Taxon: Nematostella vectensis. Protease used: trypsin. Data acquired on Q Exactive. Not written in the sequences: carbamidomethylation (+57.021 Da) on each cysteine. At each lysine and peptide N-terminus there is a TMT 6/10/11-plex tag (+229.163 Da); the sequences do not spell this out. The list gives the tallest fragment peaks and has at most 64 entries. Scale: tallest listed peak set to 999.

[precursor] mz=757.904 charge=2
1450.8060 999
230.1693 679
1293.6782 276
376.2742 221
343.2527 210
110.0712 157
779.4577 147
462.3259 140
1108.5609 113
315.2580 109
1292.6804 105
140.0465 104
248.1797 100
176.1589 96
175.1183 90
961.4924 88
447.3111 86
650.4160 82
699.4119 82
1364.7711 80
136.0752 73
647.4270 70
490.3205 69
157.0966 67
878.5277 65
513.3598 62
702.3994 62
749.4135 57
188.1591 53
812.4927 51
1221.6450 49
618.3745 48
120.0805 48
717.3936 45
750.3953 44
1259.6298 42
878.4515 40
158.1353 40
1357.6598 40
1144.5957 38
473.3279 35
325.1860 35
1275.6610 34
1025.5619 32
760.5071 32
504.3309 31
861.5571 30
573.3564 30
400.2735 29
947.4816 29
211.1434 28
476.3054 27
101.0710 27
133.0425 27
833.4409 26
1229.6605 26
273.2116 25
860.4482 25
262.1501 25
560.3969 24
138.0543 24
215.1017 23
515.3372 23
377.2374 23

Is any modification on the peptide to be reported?
Yes, this peptide has oxidation on M3.

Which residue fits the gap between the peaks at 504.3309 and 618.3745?
The gap comes to 114.0436. The residue that fits is asparagine (N), residue mass 114.0429.

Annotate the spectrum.
| m/z | ion |
|---|---|
| 376.27 | y1 +K |
| 504.33 | y2 +Q |
| 618.37 | y3 +N |
| 749.41 | y4 +M |
| 878.45 | y5 +E |
| 343.25 | b1 +L |
| 490.32 | b2 +F |
| 860.45 | y5-18 |
| 961.49 | y6-64 |
| 1108.56 | y7-64 |
| 573.36 | b3-64 |
| 702.40 | b4-64 |
| 833.44 | b5-64 |
| 947.48 | b6-64 |
| 315.26 | a1 |
| 462.33 | a2 |
| 101.07 | imm Q |
| 120.08 | imm F |
| 230.17 | cleaved tag |

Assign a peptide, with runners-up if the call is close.
  LFM[Oxidation]EMNQK: 90%

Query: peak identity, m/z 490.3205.
Peak at m/z 490.3205, assigned b2: the first 2 residues (LF), charge 1+.

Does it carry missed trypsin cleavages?
None present.

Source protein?
Serine/threonine protein phosphatase 2A regulatory subunit (NEMVEDRAFT_v1g220177, A7SZY8), residues 385 to 392.